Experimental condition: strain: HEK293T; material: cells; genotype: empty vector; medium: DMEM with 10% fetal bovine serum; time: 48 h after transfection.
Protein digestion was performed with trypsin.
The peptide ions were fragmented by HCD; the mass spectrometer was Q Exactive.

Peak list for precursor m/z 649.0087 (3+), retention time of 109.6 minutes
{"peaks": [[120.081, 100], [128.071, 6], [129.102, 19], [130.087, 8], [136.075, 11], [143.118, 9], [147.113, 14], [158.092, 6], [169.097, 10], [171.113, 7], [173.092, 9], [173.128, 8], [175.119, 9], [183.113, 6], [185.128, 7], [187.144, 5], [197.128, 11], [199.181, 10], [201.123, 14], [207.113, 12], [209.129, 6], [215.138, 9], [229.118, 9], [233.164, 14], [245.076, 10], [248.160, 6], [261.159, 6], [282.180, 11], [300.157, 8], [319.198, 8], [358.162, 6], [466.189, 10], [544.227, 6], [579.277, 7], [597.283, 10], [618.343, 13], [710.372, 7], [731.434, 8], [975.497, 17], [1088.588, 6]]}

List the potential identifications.
EN[Deamidated]APAIIFIDEIDAIATK (98%)

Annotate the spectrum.
120.081 -> imm. F | 129.102 -> y1-H2O | 130.087 -> y1-NH3 | 147.113 -> y1 | 169.097 -> int(AP) | 173.092 -> int(AT) | 185.128 -> int(AI) | 201.123 -> int(ID-CO) | 229.118 -> int(ID) | 233.164 -> int(IF-CO) | 245.076 -> b2 | 248.160 -> y2 | 261.159 -> int(IF) | 282.180 -> int(PAI) | 300.157 -> int(IDA) | 319.198 -> y3 | 358.162 -> int(IDE) | 466.189 -> b5-H2O | 579.277 -> b6-H2O | 597.283 -> b6 | 618.343 -> y6 | 710.372 -> b7 | 731.434 -> y7 | 975.497 -> y9 | 1088.588 -> y10

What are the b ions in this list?
b2, b6 and b7.

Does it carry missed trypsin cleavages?
No missed sites.

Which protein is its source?
26S proteasome regulatory subunit 6B (PSMC4, P43686), residues 256 to 273.